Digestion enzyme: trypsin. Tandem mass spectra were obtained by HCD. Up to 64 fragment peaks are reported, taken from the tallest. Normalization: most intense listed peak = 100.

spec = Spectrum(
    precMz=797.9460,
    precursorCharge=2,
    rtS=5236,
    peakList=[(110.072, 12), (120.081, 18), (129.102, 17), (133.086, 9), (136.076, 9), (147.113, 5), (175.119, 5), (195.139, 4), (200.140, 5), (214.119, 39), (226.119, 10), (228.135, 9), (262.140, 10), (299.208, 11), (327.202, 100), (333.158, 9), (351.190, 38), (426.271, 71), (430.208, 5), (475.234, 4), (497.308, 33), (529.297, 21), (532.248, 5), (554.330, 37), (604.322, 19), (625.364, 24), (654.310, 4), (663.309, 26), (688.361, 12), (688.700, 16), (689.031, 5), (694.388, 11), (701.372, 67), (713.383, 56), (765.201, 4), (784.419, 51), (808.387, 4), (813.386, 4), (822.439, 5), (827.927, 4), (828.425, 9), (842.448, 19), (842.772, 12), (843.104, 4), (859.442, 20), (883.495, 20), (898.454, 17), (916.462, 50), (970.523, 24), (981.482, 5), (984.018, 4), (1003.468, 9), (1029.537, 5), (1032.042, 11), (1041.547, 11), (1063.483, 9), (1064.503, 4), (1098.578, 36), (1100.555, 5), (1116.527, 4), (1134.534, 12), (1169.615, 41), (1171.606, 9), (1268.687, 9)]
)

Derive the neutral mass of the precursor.
It is 1593.877 Da, since (m/z − 1.00728) × 2 gives that value.

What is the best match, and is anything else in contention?
[Carbamyl]-GLLVAGASVAPSPAVDK
How sure: near certain

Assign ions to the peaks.
y1-H2O 129.102 | y1 147.113 | b2 214.119 | internal VAG 228.135 | y2 262.140 | a3 299.208 | b3 327.202 | b4 426.271 | b5 497.308 | y5 529.297 | b6 554.330 | b7 625.364 | b8-H2O 694.388 | y7 713.383 | y8 784.419 | y9 883.495 | y10 970.523 | y12 1098.578 | y13 1169.615 | y14 1268.687

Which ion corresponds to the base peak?
You are looking at b3 at m/z 327.202, which corresponds to the first 3 residues (GLL), charge 1+.

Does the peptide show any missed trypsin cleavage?
Missed cleavages: none.

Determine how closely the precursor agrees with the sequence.
By calculation the m/z is 797.9436, which means an error of +3.0 ppm.